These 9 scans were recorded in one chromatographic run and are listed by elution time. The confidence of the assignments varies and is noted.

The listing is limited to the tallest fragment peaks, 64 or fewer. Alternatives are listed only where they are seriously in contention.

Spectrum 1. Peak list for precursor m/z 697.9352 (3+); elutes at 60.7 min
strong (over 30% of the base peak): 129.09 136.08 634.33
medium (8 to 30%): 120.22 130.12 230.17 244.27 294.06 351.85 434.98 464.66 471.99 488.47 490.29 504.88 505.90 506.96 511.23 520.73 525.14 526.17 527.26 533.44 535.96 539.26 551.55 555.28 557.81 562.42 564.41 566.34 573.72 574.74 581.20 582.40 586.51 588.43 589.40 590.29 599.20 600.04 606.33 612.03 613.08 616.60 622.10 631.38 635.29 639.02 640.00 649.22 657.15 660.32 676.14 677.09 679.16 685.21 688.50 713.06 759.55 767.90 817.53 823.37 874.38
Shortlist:
- DNRDS(+79.97)DQDQDFSSAHM(+15.99)K: 70%
- something unlisted: 30%
Ion assignments:
Imm-F: 120.22
y1-H2O: 129.09
b2: 230.17
y2: 294.06
b10-H3PO4(2+): 586.51
y5: 589.40
y12(2+): 713.06
y7: 823.37

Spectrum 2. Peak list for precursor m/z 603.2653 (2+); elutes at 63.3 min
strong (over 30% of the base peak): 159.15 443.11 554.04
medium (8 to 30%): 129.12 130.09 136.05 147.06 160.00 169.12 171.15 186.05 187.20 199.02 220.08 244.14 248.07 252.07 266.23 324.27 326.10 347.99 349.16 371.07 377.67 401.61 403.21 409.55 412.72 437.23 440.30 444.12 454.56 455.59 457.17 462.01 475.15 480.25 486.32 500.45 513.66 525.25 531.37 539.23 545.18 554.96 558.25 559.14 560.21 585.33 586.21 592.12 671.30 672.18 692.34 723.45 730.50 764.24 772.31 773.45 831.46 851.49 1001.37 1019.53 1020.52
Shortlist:
- SAS(+79.97)TSAIMETK: 40%
- SASTS(+79.97)AIMETK: 25%
- SAST(+79.97)SAIMETK: 20%
Protein match: Transcription factor MBP1 (MBP1, P39678)
Ion assignments, assuming the first:
y1-H2O: 129.12
y1: 147.06
b2: 159.15
y2: 248.07
b3: 326.10
prec-H3PO4(2+): 554.04
b6: 585.33
y6: 692.34

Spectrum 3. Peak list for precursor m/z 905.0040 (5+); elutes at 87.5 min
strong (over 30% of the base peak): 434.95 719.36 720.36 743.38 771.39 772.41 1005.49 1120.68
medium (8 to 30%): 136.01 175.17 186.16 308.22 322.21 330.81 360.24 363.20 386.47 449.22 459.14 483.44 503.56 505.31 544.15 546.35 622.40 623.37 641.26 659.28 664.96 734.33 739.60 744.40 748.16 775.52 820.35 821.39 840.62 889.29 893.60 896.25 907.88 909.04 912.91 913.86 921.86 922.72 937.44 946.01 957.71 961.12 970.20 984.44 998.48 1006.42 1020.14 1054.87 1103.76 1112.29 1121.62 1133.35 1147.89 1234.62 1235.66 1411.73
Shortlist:
- YERPPQPPPAYDPNHRPPS(+79.97)SSENS(+79.97)AAANVNDGQTPYHFR: 20%
- YERPPQPPPAYDPNHRPPSS(+79.97)SENS(+79.97)AAANVNDGQTPYHFR: 15%
- YERPPQPPPAYDPNHRPPSSS(+79.97)ENS(+79.97)AAANVNDGQTPYHFR: 15%
- YERPPQPPPAYDPNHRPPS(+79.97)SS(+79.97)ENSAAANVNDGQTPYHFR: 10%
- something unlisted: 40%
Ion assignments, assuming the first:
Imm-Y: 136.01
y1: 175.17
y2: 322.21
y5(2+): 360.24
b6(2+): 386.47
b7(2+): 434.95
b3: 449.22
y3: 459.14
b8(2+): 483.44
b4: 546.35
y4: 622.40
y5: 719.36
y5 isotope: 720.36
a6 or y20-H2O(3+): 743.38
b6: 771.39
b6 isotope: 772.41
y6: 820.35
y8: 1005.49
y8 isotope: 1006.42
y9: 1120.68
y9 isotope: 1121.62
y10: 1234.62
y10 isotope: 1235.66
b12: 1411.73

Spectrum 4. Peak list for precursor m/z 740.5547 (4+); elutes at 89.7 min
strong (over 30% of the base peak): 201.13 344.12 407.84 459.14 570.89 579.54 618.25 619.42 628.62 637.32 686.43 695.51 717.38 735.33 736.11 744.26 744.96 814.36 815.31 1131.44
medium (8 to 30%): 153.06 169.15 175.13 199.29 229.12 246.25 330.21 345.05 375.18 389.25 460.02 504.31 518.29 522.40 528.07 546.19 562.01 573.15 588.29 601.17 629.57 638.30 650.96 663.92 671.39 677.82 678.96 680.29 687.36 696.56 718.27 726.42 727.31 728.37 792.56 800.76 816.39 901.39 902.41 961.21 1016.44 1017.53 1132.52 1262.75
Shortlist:
- ESVHNHS(+79.97)DGDDVDIPMDDSPVNEEAR: 55%
- ES(+79.97)VHNHSDGDDVDIPMDDSPVNEEAR: 40%
Protein match: Serine/arginine (SR)-type shuttling mRNA binding protein HRB1 (HRB1, P38922)
Ion assignments, assuming the first:
y1: 175.13
y2-NH3: 229.12
y2: 246.25
y3: 375.18
y7(2+): 407.84
y4: 504.31
b9(2+): 522.40
b10(2+): 579.54
b11-H3PO4(2+): 588.29
y5: 618.25
b11(2+): 637.32
y12(2+): 680.29
b13-H3PO4(2+): 695.51
y6: 717.38
y6 isotope: 718.27
b13(2+): 744.26
b14(2+) or b15-H3PO4(2+): 800.76
y7: 814.36
y7 isotope: 815.31
y8: 901.39
y8 isotope: 902.41
y9: 1016.44
y10: 1131.44
y10 isotope: 1132.52

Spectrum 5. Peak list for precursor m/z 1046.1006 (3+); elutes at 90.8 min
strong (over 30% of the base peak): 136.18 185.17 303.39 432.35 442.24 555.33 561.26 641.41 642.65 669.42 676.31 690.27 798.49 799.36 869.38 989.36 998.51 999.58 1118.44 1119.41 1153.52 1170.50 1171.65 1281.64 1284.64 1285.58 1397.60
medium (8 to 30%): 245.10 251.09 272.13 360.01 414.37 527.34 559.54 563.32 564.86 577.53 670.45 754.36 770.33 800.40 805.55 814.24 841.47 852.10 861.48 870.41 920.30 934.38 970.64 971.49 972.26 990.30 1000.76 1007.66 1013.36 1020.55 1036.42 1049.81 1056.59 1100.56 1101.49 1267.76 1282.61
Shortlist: no confident match

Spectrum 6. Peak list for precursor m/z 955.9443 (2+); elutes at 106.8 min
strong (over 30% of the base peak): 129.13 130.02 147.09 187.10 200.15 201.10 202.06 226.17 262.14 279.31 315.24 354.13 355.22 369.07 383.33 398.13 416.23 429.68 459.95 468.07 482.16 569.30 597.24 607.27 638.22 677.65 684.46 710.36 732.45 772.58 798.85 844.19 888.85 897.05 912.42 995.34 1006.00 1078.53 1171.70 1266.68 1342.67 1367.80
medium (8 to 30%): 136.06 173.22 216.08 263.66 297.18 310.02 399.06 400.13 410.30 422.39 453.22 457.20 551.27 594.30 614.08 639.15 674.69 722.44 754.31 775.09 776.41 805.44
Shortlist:
- LSNIT(+79.97)TSTTSDISTFDK: 25%
- LSNITTSTT(+79.97)SDISTFDK: 20%
- LSNITTS(+79.97)TTSDISTFDK: 15%
- LSNITT(+79.97)STTSDISTFDK: 10%
- something unlisted: 30%
Ion assignments, assuming the first:
y1-H2O: 129.13
y1: 147.09
a2: 173.22
b2: 201.10
y2: 262.14
b3-H2O: 297.18
b3: 315.24
a4: 400.13
b4-H2O: 410.30
y8(2+): 457.20
y5: 597.24
y6: 710.36
y14(2+): 798.85
y8: 912.42

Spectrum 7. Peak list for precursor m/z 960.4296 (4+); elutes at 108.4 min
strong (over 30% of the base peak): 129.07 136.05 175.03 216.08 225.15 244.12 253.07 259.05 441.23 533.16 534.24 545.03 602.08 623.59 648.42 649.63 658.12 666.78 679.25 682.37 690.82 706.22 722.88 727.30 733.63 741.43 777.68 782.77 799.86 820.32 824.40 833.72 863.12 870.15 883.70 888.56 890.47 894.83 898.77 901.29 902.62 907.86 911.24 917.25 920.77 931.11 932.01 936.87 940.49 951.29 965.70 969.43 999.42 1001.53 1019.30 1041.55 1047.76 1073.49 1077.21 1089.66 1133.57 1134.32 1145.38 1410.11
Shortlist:
- NTSHSITPIHDESTS(+79.97)ASRS(+79.97)PEPTINELEDQMVR: 10%
- NTSHSITPIHDES(+79.97)TSASRS(+79.97)PEPTINELEDQMVR: 10%
- NTSHSITPIHDESTSAS(+79.97)RS(+79.97)PEPTINELEDQMVR: 10%
- NTSHSITPIHDEST(+79.97)SASRS(+79.97)PEPTINELEDQMVR: 10%
- something unlisted: 60%
Ion assignments, assuming the first:
y1: 175.03
b2: 216.08
y4: 533.16
b10(2+): 545.03
y5: 648.42
b7: 741.43
y7: 890.47
y8: 1019.30
y9: 1133.57

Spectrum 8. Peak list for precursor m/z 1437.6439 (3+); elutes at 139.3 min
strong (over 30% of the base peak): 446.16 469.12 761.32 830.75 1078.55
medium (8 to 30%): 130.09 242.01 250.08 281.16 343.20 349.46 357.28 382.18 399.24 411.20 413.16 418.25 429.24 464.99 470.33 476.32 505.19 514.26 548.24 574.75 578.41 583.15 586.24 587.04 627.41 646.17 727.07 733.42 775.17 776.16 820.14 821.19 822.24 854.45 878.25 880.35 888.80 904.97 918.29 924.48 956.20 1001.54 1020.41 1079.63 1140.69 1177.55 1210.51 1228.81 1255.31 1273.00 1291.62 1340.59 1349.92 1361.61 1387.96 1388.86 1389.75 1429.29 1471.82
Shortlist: no confident match

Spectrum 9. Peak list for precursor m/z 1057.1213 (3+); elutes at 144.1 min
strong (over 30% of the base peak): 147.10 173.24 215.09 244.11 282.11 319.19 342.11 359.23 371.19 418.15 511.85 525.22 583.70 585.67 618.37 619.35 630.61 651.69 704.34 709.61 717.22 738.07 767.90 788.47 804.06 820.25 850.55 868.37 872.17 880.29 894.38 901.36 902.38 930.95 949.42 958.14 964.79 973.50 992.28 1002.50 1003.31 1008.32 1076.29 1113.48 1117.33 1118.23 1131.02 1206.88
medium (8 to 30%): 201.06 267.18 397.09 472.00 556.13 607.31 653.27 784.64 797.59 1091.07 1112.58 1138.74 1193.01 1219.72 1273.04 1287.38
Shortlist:
- MYDNES(+79.97)NEQFDQDLDDQTLAVSIVGDK: 70%
- MY(+79.97)DNESNEQFDQDLDDQTLAVSIVGDK: 20%
- something unlisted: 10%
Protein match: Translation initiation factor eIF2B subunit epsilon (GCD6, P32501)
Ion assignments, assuming the first:
y1: 147.10
a2: 267.18
y3: 319.19
y4: 418.15
y6: 618.37
b5: 653.27
y7: 717.22
y8: 788.47
b6: 820.25
y9: 901.36
y9 isotope: 902.38
y10: 1002.50
y10 isotope: 1003.31
y11-H2O: 1112.58

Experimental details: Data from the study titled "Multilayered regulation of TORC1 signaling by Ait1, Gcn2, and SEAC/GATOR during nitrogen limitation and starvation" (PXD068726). Species: Saccharomyces cerevisiae. Proteolysis was carried out with trypsin. Acquired on Orbitrap Fusion Lumos. Expect fragment mass errors of up to 0.5 m/z.